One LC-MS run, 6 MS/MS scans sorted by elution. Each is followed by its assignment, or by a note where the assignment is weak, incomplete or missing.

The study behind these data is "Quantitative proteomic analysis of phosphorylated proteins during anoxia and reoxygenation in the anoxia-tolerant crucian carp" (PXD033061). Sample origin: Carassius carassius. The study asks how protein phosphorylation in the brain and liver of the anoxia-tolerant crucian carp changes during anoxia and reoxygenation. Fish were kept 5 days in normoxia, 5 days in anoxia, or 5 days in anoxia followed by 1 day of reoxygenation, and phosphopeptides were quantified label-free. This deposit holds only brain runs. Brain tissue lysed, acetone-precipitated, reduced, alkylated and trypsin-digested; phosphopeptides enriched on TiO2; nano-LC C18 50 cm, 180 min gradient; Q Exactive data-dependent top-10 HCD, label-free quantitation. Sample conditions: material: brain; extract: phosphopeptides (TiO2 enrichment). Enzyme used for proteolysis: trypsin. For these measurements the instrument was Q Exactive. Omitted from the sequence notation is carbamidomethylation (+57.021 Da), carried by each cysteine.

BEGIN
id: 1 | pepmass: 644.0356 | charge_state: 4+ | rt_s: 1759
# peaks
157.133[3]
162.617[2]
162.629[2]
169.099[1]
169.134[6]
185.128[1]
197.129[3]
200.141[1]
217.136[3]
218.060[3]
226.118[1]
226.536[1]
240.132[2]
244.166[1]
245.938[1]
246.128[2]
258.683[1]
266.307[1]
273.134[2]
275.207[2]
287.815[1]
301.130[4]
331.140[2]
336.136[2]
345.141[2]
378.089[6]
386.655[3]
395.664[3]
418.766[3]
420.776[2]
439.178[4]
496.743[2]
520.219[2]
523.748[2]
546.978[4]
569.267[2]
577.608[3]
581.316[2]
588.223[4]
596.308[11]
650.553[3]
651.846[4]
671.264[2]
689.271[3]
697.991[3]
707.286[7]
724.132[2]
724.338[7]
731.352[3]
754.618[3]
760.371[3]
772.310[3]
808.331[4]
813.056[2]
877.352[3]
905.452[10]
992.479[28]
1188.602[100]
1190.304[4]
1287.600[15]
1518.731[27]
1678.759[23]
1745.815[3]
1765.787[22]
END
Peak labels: internal-PV-CO (169.134), internal-PV (197.129), internal-CG (218.060), a2 (273.134), y2 (275.207), b2 (301.130), b6-H2O++ (345.141), internal-CGC (378.089), b7-H2O++ (395.664), b8-H2O++ (439.178), y9++ (496.743), b5-H2O (588.223), b6-H2O (689.271), b6 (707.286), y13++ (731.352), b7 (808.331), b8-H2O (877.352), y8 (905.452), y9 (992.479), y11 (1188.602), y14 (1518.731), y15 (1678.759), y16 (1765.787)
Potential peptides: {"HYSMSTTSCGCLPVSGSYHGEKK": "90%"}
PTMs: only the fixed ones
Bonds covered: 10 of 22
Cleavage: one end was not made by the enzyme
Stretches of unproven order: H1-Y2, S3-T6, C11-L12, P13-V14, G16-E21

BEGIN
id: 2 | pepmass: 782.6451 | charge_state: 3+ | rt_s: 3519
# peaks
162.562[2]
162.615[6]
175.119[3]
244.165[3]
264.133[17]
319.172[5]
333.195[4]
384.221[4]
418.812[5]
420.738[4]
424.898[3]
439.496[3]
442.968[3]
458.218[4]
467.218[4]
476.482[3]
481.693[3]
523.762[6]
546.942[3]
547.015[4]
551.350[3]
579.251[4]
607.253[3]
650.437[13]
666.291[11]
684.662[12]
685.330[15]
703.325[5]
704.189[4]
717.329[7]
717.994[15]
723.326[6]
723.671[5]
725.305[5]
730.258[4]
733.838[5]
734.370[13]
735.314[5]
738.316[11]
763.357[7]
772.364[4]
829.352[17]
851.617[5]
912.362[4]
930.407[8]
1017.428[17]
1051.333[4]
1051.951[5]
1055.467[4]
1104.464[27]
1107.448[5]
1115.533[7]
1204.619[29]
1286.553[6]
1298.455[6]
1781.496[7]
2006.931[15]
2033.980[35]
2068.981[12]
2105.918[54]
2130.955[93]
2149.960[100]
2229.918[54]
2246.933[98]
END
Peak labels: y1 (175.119), y3 (319.172), b7++ (481.693), y5 (579.251), y6 (666.291), b6-H3PO4 (763.357), y7 (829.352), y8 (930.407), y9 (1017.428), y10 (1104.464), y12-H3PO4 (1286.553)
Potential peptides: {"LS[Phospho]RS[Phospho]RTTS[Phospho]LSSTYSMEGSR": "35%", "LS[Phospho]RSRT[Phospho]TS[Phospho]LSSTYSMEGSR": "20%", "LSRS[Phospho]RT[Phospho]TS[Phospho]LSSTYSMEGSR": "20%"}

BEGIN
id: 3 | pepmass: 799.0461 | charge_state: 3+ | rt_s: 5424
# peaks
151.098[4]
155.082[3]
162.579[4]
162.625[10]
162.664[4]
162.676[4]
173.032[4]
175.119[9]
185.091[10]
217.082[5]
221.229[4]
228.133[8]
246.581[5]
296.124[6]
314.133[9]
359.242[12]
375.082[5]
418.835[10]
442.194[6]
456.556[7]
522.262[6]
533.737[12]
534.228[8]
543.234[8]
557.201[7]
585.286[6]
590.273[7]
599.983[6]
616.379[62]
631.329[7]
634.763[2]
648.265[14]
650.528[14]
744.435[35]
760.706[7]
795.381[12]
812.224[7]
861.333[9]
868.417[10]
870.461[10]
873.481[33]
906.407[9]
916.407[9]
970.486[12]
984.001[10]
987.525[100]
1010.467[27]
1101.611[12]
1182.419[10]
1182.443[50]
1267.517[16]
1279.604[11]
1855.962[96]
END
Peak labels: y1 (175.119), a2 (185.091), internal-NL (228.133), b3-H2O (296.124), b3 (314.133), y3 (359.242), b4 (442.194), y6 (616.379), b11++ (648.265), y7 (744.435), y20+++ (760.706), y8 (873.481), y9 (987.525), b10 (1182.443), y17-H3PO4 (1855.962)
Potential peptides: {"DPTQSS[Phospho]SRENLLNEQGSIALR": "40%", "DPTQSSS[Phospho]RENLLNEQGSIALR": "35%", "DPTQS[Phospho]SSRENLLNEQGSIALR": "25%"}

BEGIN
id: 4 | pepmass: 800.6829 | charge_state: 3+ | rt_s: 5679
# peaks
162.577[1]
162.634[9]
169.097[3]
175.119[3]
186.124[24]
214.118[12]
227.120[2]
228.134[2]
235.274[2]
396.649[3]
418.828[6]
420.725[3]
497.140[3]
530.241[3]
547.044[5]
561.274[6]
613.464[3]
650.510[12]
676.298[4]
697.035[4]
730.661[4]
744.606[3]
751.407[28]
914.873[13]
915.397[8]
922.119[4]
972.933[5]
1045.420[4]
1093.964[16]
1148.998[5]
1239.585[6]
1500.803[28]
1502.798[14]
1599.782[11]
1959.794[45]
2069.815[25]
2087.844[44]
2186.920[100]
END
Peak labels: y1 (175.119), a2 (186.124), b2 (214.118), internal-VQ (228.134), y5 (561.274), y6 (676.298), y16++ (914.873), y19++ (1093.964), y17 (1959.794), y18 (2087.844), y19 (2186.920)
Potential peptides: {"NVVQMTAEELEQTNDDNSQGR with a sodium ion in place of a proton (+21.982 Da); the site is not settled": "40%"}

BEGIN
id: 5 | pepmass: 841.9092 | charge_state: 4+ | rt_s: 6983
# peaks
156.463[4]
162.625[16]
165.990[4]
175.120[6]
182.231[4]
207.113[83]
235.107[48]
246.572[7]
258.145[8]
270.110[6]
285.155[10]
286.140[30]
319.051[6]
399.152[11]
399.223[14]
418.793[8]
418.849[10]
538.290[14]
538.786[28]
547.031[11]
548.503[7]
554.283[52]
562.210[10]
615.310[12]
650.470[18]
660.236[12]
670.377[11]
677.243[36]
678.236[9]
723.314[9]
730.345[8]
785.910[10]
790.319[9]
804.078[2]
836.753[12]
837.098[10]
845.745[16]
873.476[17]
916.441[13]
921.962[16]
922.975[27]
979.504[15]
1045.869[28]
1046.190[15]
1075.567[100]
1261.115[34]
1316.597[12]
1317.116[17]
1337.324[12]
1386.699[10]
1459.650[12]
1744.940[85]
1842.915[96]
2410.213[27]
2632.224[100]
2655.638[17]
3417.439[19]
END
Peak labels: y1 (175.120), a2 (207.113), b2 (235.107), internal-PGD (270.110), internal-N[Deamidated]GL (286.140), internal-PGDE (399.152), internal-N[Deamidated]GLL (399.223), y9++ (538.290), y9++ M+1 (538.786), y4 (554.283), internal-PGDEYD (677.243), y21+++ (845.745), y15++ (921.962), y9 (1075.567), y22++ (1316.597), y15-H3PO4 (1744.940), y15 (1842.915), y22 (2632.224)
Potential peptides: {"SFVN[Deamidated]GLLPGDEYDIPPLRHS[Phospho]PPLVDHNQR with an M+1 precursor": "90%"}
PTMs: deamidation on N4 and phosphorylation on S20
Bonds covered: 7 of 28
From protein: E3 ubiquitin-protein ligase CBL (LOC113054363, A0A6P6KWM6)
Location: 634-662
Stretches of unproven order: S1-F2, V3-L7, G9-I14, P15-S20, P21-D25, H26-Q28

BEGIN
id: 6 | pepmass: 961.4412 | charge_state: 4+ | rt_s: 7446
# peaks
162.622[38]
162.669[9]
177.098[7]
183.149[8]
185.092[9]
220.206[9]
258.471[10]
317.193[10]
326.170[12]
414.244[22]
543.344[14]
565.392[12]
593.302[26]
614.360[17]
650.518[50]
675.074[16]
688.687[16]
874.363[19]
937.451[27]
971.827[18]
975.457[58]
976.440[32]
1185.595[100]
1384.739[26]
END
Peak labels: y3 (317.193), internal-PLD (326.170), y4 (414.244), y11++ (593.302), y6 (614.360), y9 (975.457), y11 (1185.595)
Potential peptides: {"VNSLCTEDES[Phospho]PHKQFSTSSIDLTPLDMDSLPAAR with an M+1 precursor": "20%", "VNS[Phospho]LCTEDESPHKQFSTSSIDLTPLDMDSLPAAR with an M+1 precursor": "10%", "VNSLCTEDESPHKQFSTSSIDLT[Phospho]PLDMDSLPAAR with an M+1 precursor": "5%", "VNSLCTEDESPHKQFS[Phospho]TSSIDLTPLDMDSLPAAR with an M+1 precursor": "5%"}